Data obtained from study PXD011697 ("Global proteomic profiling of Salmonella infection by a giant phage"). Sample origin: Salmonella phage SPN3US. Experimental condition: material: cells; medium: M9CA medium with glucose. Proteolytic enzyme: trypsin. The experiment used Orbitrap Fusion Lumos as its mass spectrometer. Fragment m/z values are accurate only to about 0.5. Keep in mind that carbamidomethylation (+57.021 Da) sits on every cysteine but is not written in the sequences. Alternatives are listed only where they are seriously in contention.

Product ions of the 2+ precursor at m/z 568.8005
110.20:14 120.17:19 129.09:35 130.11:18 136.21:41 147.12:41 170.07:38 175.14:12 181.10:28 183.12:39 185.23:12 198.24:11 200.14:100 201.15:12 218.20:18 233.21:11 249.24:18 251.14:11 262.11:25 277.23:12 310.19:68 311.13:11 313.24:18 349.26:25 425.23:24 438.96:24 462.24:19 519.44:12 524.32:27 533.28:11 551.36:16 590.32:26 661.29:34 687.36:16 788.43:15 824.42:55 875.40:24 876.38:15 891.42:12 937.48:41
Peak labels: 147.12 [y1 +K]; 262.11 [y2 +D]; 349.26 [y3 +S]; 462.24 [y4 +L]; 533.28 [y5 +A]; 590.32 [y6 +G]; 661.29 [y7 +A]; 824.42 [y8 +Y]; 937.48 [y9 +I]; 200.14 [b2 +AQ]; 313.24 [b3 +I]; 788.43 [b8]; 875.40 [b9 +S]; 129.09 [y1-H2O]; 183.12 [b2-NH3]; 136.21 [imm. Y]; 876.38 [b9 13C]
Matches:
* AQIYAGALSDK [confident]
Theoretical neutral mass: 1135.5873 Da
Error: -0.8 ppm
Explained intensity: 56%
Order not fixed by the main ion series: A1-Q2